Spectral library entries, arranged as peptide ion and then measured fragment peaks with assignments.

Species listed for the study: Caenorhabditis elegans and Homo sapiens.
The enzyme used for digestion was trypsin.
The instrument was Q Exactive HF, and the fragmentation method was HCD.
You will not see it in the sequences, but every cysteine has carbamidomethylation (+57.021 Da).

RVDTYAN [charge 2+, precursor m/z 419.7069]
70.066	6	?
72.081	10	imm V
74.024	3	?
74.061	7	imm T
84.045	2	?
84.081	7	?
86.097	9	?
87.056	24	imm N
88.040	6	imm D
101.072	2	?
102.055	4	?
107.049	2	?
110.072	7	?
112.087	5	imm R-17
116.035	4	y1-17
116.070	2	?
120.081	2	?
129.102	7	?
130.086	5	?
131.082	2	?
133.061	100	y1
136.076	48	imm Y
147.113	10	?
157.108	3	?
158.092	2	?
159.077	3	?
169.133	2	?
175.119	30	?
185.165	5	?
187.072	17	y2-17
204.098	13	y2
221.129	5	?
236.138	6	?
252.109	2	?
255.146	3	?
256.178	4	b2
304.164	4	?
307.104	2	?
325.111	2	?
354.177	2	b3-17
355.697	2	?
359.167	4	?
365.193	2	?
371.203	20	b3
383.223	2	?
402.217	4	?
411.212	2	?
428.226	3	?
433.206	2	?
444.257	3	a4
454.243	5	b4-18
472.252	28	b4
488.213	4	?
504.246	2	?
563.295	2	?
590.297	3	?
591.293	6	?
607.321	18	a5
617.307	3	b5-18
634.336	3	?
635.318	24	b5
661.328	2	?
678.359	21	a6
706.351	8	b6
Posterior probability: 95%